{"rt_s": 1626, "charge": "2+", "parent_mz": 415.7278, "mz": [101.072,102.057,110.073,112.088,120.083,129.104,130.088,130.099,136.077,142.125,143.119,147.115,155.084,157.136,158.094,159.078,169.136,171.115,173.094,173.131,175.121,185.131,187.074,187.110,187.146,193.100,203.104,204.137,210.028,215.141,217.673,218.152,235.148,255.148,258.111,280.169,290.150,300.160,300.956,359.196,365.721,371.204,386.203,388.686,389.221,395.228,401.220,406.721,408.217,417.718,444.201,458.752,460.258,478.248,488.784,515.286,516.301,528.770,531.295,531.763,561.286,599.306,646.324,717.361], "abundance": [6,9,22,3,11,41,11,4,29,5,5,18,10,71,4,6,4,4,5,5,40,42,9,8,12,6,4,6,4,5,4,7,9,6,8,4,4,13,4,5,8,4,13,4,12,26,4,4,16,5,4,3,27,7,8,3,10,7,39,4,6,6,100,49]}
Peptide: LADAAVDR, probability 99%
PTMs: none
Chemical formula: C34H59N11O13
Error: +14.0 ppm
Explained intensity: 53%
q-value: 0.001
Cleavage: one end was not made by the enzyme
Residues whose order the peaks leave open: none
Explained peaks: 175.121 is y_1, 290.150 is y_2, 389.221 is y_3, 460.258 is y_4, 531.295 is y_5, 646.324 is y_6, 717.361 is y_7, 185.131 is b_2, 300.160 is b_3, 158.094 is y_1-NH3, 371.204 is y_3-H2O, 157.136 is a_2, 406.721 is precursor-H2O^2, 143.119 is internal AV-CO, 159.078 is internal AD-CO, 171.115 is internal AV, 187.074 is internal AD, 258.111 is internal ADA, 112.088 is imm R-NH3

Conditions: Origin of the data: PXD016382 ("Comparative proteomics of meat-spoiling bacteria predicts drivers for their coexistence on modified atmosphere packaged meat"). Experimental condition: material: bacterial cells; medium: meat simulation medium; time: exponential growth phase. The digestion used trypsin. Instrument: Q Exactive HF-X (fragmentation by HCD).